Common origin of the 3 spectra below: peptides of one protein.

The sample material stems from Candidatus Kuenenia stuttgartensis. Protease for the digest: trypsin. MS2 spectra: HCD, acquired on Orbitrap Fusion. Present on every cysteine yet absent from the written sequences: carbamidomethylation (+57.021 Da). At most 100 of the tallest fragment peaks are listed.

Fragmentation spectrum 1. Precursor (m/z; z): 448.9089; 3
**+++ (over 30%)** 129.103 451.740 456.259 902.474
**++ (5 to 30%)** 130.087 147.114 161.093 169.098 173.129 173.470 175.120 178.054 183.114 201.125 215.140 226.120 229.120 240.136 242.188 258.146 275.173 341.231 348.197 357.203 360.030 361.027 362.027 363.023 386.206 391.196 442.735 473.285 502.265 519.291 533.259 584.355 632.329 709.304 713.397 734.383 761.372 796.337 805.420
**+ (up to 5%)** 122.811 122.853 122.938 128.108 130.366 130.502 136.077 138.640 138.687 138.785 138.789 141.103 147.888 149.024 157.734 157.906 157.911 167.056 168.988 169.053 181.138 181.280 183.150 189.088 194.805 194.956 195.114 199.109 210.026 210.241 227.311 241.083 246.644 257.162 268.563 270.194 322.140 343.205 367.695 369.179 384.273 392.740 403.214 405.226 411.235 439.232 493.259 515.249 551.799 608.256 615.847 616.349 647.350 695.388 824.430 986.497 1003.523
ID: RLADKEVEEQK
Assignment confidence: 0.99
Not ruled out: -
Assignments: y1-H2O (129.103), y1-NH3 (130.087), y1 (147.114), y2-H2O (257.162), y2-NH3 (258.146), b2 (270.194), y2 (275.173), b3 (341.231), b6-H2O++ (348.197), b6++ (357.203), y3-H2O (386.206), b4-NH3 (439.232), b4 (456.259), y4-H2O (515.249), y4 (533.259), b5 (584.355), y5 (632.329), b6-H2O (695.388), b6 (713.397), y6 (761.372)
Likely co-fragmented peptide: IKVTPASQKTDR, 3+, precursor 448.59. Ions: y1 (175.120), b2 (242.188), y3 (391.196), y4 (519.291), y5 (647.350), y6 (734.383), y7 (805.420), y8 (902.474), y9 (1003.523)

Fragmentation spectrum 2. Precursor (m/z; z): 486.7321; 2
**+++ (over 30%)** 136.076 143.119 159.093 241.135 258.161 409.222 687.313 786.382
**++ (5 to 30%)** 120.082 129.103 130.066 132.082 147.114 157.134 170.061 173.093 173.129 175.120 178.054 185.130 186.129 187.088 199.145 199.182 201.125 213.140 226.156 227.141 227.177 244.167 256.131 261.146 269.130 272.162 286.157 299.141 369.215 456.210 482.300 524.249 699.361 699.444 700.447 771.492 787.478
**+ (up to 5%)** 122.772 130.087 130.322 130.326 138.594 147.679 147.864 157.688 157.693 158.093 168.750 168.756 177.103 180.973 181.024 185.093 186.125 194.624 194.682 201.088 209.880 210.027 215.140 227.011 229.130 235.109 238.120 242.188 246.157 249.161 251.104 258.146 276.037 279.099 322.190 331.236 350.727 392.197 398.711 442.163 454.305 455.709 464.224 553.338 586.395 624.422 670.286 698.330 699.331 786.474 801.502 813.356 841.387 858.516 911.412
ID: WVYDYAR
Assignment confidence: 0.99
Not ruled out: -
Assignments: imm. Y (136.076), y1-NH3 (158.093), imm. W (159.093), y1 (175.120), y2-NH3 (229.130), y2 (246.157), a2 (258.161), b2 (286.157), y3-NH3 (392.197), y3 (409.222), int YDY (442.163), y4 (524.249), y5-NH3 (670.286), y5 (687.313), y6 (786.382)

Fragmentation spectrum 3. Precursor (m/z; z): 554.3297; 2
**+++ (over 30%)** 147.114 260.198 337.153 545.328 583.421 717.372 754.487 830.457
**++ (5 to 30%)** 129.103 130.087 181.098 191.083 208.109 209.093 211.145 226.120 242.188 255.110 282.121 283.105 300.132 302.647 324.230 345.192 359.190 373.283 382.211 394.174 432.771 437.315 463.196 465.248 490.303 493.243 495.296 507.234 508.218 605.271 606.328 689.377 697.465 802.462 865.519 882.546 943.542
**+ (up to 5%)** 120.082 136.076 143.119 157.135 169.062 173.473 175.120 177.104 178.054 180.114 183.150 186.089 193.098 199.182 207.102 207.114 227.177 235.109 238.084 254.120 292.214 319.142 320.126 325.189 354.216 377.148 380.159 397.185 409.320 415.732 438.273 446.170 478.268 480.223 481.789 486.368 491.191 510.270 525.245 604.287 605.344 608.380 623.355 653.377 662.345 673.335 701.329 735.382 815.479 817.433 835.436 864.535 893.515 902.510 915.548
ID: QPQGNPLIIK
Assignment confidence: 0.99
Not ruled out: -
Assignments: y1-H2O (129.103), y1-NH3 (130.087), y1 (147.114), int PL-CO (183.150), int QG (186.089), int LI-CO (199.182), b2-H2O (208.109), b2-NH3 (209.093), int PL (211.145), b2 (226.120), int LI (227.177), y2-H2O (242.188), y2 (260.198), y5++ (292.214), int QGN (300.132), int PLI (324.230), int NPL (325.189), b3-NH3 (337.153), y3 (373.283), int GNPL (382.211), b4-NH3 (394.174), int PQGN (397.185), int PLII (437.315), int NPLI (438.273), y9-NH3++ (481.789), y4 (486.368), y9++ (490.303), b5-H2O (507.234), b5-NH3 (508.218), b5 (525.245), precursor-H2O++ (545.328), y5 (583.421), b6-H2O (604.287), b6-NH3 (605.271), y6 (697.465), b7-H2O (717.372), b7 (735.382), y7 (754.487), b8-H2O (830.457), y8-NH3 (865.519), y8 (882.546), b9-H2O (943.542)

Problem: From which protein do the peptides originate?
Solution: SPFH domain / Band 7 family protein (KsCSTR_06150, Q1PZW6, Kuenenia stuttgartiensis).

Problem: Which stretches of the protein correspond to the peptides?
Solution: QPQGNPLIIK (98-107), WVYDYAR (146-152), RLADKEVEEQK (217-227).

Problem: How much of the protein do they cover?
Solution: Coverage by residue: 28 of 394 (7%).